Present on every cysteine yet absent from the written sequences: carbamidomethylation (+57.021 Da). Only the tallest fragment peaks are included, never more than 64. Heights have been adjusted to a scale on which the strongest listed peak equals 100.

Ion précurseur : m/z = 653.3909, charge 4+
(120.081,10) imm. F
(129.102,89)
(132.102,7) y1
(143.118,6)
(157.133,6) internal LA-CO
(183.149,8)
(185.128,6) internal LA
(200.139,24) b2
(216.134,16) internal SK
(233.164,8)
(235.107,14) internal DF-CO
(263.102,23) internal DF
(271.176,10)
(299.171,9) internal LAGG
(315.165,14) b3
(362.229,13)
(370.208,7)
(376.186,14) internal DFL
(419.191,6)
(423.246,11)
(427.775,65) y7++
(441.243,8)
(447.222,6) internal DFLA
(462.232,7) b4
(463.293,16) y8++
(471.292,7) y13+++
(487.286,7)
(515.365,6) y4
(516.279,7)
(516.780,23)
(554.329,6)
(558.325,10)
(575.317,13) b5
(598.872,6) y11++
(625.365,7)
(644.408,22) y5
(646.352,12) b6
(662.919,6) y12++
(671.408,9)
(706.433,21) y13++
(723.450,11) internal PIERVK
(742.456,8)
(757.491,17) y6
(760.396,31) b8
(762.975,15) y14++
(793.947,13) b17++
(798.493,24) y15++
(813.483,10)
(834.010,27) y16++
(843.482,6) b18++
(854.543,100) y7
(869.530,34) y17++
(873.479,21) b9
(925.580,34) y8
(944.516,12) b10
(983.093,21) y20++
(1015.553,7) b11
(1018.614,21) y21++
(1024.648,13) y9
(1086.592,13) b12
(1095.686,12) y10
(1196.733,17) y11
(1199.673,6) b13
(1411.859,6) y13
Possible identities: {"AKDFLAGGIAAAISKTAVAPIERVKL": "99%"}
Modified residues: none | Mass error: +2.9 ppm | Backbone bonds with an ion: 21 of 25 | Species: Homo sapiens | Neutral mass: 2609.534 Da | Order taken from the database: A1-K2, R23-K25

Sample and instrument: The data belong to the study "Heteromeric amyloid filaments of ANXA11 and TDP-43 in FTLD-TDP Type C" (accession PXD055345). Sample: Homo sapiens. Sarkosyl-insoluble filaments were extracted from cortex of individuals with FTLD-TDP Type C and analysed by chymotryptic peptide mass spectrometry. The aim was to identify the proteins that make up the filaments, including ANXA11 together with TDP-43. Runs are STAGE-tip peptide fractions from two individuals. Sample details: material: prefrontal cortex, sarkosyl-insoluble filament extract; clinical group: FTLD-TDP type C; extract: sarkosyl-insoluble, chymotrypsin digest; fraction: 5. Enzymatic digestion was performed using chymotrypsin. Acquired on Q Exactive Plus with HCD.